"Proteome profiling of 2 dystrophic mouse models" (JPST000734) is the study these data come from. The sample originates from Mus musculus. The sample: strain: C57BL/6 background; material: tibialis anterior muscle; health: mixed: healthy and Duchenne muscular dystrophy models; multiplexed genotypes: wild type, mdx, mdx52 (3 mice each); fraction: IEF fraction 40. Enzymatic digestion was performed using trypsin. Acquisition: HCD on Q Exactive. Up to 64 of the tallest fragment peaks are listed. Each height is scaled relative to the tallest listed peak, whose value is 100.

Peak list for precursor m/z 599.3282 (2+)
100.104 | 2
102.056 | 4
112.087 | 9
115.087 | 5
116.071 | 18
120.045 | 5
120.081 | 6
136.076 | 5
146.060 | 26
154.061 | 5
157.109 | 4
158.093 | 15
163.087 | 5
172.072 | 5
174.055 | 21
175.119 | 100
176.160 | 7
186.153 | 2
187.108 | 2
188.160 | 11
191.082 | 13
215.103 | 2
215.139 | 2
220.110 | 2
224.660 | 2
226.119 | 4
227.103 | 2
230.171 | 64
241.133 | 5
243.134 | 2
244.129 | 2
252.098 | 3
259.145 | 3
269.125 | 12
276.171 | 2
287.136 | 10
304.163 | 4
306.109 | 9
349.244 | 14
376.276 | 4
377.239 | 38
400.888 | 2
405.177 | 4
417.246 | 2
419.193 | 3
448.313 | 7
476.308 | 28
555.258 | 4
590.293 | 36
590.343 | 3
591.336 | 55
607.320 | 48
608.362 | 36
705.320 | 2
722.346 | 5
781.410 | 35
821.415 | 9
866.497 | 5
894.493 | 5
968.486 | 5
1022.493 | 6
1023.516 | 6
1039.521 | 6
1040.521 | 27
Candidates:
1) (+229.16)-FVDW(+3.99)IER: highly likely, 90%
Molecular formula: C53[13C]4H85N12[15N]O15
Precursor error: +2.2 ppm
Intensity explained: 67%
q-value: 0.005
Protein match: Plasminogen (Plg, P20918)
Position in protein: 801-807
Precursor neutral mass: 1196.642 Da
Residues the ladder does not order: none
Fragment matches:
102.056  imm E
112.087  imm R-NH3
120.081  imm F
157.109  y1-H2O+
158.093  y1-NH3+
175.119  y1+
187.108  int(VD-CO)
215.103  int(VD)
215.139  int(IE-CO)
230.171  cleaved tag
243.134  int(IE)
287.136  y2-NH3+
304.163  y2+
306.109  int(DW(+3.99))
349.244  a1+
377.239  b1+
405.177  int(VDW(+3.99))
417.246  y3+
419.193  int(DW(+3.99)I)
448.313  a2+
476.308  b2+
590.293  y4-NH3+
591.336  b3+
607.320  y4+
705.320  y5-NH3+
722.346  y5+
781.410  b4+
821.415  y6+
866.497  a5+
894.493  b5+